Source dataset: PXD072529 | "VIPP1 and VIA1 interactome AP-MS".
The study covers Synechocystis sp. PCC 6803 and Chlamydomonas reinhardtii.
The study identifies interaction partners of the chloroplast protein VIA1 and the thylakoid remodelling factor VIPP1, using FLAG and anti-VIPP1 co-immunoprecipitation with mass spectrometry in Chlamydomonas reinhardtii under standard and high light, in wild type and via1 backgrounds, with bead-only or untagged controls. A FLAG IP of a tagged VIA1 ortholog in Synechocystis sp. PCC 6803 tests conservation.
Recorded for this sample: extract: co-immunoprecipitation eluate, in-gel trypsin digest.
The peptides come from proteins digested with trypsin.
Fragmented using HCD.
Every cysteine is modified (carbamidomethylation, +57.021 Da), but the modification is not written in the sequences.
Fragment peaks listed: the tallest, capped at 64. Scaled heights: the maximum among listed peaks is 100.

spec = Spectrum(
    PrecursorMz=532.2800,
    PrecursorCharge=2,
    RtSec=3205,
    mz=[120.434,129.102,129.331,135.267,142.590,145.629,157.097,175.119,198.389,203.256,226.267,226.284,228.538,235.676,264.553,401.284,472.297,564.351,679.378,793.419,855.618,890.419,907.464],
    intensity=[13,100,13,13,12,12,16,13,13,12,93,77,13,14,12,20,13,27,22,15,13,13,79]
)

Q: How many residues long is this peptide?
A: 9 residues in total.

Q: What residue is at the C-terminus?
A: Arginine, symbol R.

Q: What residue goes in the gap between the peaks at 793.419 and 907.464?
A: Observed 114.045, residue mass 114.043, matched to asparagine (N).

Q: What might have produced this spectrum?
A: GVNNDYLIR, near certain, 99%

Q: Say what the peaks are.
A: 129.102 a2 | 907.464 y7 | 564.351 y4 | 679.378 y5 | 401.284 y3 | 157.097 b2 | 793.419 y6 | 175.119 y1

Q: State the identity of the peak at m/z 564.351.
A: The ion observed at m/z 564.351 is y4. It represents the last 4 residues (YLIR), charge 1+.

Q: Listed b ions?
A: b2.

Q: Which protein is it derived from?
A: Phosphodiesterase (CHLRE_07g342350v5, A0A2K3DKM3, Chlamydomonas reinhardtii), residues 550 to 558.